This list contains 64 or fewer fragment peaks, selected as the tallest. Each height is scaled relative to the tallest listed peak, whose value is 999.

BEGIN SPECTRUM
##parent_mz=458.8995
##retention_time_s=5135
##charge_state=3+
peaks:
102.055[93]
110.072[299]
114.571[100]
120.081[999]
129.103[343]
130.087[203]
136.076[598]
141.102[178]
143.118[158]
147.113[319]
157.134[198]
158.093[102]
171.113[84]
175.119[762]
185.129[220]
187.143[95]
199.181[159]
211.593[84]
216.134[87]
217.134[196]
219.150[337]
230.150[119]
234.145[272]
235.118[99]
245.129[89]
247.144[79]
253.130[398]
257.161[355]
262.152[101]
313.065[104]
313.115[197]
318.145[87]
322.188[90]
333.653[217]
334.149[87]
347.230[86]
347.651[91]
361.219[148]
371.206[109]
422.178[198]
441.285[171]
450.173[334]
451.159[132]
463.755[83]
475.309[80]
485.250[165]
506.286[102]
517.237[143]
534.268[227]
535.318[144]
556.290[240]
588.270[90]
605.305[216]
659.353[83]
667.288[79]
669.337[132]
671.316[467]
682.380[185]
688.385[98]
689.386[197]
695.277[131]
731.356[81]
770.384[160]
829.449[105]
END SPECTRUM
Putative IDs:
1) K[+57.0215]ANYAVDAYFR: about even, 50%
2) [+57.0215]-KANYAVDAYFR: less likely, 20%
The fragments leave the site open.
Ions assigned, assuming the first:
Imm-F	120.08
y1+	175.12
Imm-Y	136.08
y5+	671.32
b2+	257.16
y4+	556.29
b4+	534.27
b5+	605.31
y3+	485.25
y6+	770.38
b4-NH3+	517.24
b3+	371.21
y1-NH3+	158.09
y2+	322.19

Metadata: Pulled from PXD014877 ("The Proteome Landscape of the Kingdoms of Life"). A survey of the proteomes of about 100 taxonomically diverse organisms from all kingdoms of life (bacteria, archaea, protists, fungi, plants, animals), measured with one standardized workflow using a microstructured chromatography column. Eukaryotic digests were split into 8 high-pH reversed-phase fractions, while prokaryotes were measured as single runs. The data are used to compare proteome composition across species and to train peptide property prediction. The sample: organism: Gallus gallus; fraction: high-pH fraction 7. Digestion of the proteins employed trypsin. Precursors were fragmented using HCD; instrument: Q Exactive.